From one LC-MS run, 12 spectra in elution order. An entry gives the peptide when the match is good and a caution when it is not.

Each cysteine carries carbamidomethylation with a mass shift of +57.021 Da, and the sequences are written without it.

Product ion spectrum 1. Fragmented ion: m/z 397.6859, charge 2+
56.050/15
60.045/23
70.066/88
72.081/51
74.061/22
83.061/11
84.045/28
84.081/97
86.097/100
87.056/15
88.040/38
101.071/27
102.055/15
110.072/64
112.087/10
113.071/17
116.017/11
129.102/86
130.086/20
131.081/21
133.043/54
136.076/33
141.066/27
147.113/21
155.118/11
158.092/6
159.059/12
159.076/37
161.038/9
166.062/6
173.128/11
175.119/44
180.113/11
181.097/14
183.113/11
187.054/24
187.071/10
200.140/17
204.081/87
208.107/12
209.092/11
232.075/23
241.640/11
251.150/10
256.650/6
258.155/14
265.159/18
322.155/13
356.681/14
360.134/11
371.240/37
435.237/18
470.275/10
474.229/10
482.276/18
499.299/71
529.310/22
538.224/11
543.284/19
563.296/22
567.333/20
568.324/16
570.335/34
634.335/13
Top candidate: none found

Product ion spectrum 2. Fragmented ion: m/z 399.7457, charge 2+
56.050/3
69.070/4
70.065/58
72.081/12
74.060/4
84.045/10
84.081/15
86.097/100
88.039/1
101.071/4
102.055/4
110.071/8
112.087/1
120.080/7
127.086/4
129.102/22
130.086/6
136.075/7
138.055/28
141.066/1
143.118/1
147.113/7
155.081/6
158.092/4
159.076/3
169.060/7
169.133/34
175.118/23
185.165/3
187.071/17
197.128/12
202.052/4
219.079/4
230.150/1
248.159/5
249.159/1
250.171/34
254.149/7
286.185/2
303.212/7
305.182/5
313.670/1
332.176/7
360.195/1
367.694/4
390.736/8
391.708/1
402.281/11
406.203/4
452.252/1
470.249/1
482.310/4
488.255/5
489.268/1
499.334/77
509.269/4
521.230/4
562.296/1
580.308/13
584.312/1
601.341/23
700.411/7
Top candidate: EGIPVKR (prob. 80%)
Fragment assignments: {"86.10": "L/I immonium", "499.33": "y4", "70.07": "P immonium", "250.17": "y4++", "169.13": "int PV-CO", "175.12": "y1", "187.07": "b2", "84.08": "K-NH3 immonium", "197.13": "int PV", "72.08": "V immonium", "402.28": "y3", "84.05": "E-H2O immonium", "390.74": "precursor-H2O++", "303.21": "y2", "169.06": "b2-H2O", "482.31": "y4-NH3", "102.06": "a1", "158.09": "y1-NH3", "159.08": "a2", "286.19": "y2-NH3", "112.09": "R-NH3 immonium"}

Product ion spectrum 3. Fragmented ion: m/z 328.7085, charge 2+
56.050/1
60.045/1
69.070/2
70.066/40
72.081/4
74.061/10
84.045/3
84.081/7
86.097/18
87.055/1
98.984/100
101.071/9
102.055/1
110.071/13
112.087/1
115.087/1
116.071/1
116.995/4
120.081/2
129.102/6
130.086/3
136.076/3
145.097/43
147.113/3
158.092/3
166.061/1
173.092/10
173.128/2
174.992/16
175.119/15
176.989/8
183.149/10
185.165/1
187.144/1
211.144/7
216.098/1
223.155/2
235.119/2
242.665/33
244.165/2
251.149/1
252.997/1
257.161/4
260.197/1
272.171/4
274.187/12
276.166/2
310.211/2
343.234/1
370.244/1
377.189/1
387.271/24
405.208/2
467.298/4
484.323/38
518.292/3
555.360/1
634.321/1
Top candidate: unknown

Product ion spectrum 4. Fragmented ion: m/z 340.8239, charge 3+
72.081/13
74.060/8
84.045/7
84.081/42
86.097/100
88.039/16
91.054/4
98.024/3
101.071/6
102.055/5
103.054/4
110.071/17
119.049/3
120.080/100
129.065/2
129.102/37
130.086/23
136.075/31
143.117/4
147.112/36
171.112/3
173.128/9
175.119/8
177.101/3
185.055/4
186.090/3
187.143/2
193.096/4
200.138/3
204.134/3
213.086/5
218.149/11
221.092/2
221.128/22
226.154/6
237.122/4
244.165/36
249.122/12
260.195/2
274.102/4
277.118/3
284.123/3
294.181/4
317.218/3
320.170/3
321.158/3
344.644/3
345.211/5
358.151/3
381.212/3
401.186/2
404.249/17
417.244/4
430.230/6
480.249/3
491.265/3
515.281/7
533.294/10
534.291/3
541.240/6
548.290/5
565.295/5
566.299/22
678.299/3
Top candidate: no peptide assigned

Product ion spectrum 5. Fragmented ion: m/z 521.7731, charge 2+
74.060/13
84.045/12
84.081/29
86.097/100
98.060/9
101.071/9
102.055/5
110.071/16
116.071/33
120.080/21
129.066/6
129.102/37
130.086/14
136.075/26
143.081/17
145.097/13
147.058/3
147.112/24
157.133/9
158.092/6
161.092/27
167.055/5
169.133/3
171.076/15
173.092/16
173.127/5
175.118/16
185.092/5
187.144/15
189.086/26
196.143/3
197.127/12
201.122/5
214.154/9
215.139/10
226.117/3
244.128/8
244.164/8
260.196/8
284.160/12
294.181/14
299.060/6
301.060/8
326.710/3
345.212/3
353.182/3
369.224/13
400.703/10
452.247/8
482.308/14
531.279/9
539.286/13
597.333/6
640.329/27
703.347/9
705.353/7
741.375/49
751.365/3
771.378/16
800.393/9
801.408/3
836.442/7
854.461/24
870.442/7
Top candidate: none found

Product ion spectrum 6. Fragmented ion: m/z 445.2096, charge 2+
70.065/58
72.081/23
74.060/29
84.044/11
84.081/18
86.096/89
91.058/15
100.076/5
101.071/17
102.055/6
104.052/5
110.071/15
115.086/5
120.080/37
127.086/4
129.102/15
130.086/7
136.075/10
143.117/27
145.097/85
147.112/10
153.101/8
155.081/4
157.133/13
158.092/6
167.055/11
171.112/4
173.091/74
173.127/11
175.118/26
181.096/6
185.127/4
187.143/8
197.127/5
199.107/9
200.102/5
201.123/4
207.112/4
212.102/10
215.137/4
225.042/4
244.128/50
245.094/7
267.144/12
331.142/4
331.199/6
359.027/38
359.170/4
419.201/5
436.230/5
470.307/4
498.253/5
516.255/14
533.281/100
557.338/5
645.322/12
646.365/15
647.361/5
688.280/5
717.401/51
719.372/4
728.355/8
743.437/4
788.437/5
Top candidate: no reliable match

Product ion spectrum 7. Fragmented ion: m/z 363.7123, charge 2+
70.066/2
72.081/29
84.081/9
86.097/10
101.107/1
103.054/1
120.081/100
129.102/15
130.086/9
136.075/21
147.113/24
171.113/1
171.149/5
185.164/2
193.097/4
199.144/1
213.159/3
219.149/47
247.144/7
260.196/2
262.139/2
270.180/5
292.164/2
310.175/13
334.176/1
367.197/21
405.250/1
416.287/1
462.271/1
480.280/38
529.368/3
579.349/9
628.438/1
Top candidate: unidentified

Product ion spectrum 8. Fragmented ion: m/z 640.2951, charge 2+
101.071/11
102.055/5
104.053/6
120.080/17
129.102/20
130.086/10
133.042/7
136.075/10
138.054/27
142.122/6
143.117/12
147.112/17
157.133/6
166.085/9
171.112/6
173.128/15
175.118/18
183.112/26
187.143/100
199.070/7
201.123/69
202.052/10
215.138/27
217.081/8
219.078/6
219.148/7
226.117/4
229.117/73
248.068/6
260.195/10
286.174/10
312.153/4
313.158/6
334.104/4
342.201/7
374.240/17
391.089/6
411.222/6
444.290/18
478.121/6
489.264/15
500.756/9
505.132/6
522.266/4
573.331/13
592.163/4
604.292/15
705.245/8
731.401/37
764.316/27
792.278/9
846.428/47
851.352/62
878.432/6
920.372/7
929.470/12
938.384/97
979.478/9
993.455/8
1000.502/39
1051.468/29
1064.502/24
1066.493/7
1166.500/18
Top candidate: unknown

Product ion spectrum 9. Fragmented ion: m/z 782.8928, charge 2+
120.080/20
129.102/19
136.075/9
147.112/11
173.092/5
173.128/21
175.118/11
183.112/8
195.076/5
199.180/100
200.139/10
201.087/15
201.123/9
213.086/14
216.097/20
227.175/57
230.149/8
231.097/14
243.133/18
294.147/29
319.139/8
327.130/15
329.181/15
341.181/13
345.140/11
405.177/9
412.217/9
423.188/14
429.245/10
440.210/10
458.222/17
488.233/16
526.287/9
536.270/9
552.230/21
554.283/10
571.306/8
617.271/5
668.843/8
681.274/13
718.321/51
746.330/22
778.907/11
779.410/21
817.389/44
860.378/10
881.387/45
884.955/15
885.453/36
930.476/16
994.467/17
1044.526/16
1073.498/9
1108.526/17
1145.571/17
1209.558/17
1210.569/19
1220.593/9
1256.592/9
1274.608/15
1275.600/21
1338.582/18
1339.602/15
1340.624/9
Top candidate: none found

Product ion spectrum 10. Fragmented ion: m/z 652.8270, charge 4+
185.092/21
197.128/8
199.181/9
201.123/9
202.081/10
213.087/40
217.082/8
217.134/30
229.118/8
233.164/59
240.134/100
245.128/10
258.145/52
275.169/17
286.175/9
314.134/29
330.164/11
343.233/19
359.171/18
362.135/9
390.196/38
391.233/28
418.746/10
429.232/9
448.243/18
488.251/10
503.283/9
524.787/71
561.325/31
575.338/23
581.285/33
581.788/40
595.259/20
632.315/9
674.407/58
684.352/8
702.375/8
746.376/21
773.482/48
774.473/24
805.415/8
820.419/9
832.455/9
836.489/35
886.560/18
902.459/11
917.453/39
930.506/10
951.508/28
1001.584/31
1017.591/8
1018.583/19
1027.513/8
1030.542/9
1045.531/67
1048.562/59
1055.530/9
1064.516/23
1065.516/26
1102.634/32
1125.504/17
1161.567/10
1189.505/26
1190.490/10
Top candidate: unidentified

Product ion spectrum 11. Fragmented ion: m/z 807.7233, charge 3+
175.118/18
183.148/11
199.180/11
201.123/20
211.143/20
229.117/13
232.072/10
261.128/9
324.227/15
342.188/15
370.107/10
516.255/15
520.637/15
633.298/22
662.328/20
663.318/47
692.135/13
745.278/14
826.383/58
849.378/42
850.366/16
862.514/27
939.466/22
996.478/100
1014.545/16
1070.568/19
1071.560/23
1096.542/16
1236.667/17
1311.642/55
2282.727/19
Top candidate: no reliable match

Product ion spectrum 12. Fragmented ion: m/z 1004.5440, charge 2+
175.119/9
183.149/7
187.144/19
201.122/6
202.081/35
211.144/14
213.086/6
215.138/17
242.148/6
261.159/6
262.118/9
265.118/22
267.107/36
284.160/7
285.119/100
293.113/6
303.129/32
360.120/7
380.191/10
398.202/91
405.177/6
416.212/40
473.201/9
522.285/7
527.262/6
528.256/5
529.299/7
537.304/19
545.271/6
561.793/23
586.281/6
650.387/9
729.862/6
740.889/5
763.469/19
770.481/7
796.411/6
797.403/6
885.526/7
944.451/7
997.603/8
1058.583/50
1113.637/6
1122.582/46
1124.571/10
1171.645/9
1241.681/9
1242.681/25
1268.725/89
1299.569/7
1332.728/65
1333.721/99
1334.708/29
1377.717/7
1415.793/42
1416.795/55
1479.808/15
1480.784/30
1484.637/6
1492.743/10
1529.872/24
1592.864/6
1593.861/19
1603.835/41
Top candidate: none found

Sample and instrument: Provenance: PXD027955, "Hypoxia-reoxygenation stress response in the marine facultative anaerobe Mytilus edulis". Biological source: Mytilus edulis. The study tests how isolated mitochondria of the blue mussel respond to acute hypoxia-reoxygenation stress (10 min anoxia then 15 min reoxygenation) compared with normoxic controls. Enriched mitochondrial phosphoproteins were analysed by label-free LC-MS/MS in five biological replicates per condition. Experimental condition: material: digestive gland mitochondria; extract: phosphoprotein enrichment; treatment: hypoxia-reoxygenation (10 min anoxia, 15 min reoxygenation). Digest: trypsin. For these measurements the instrument was Q Exactive.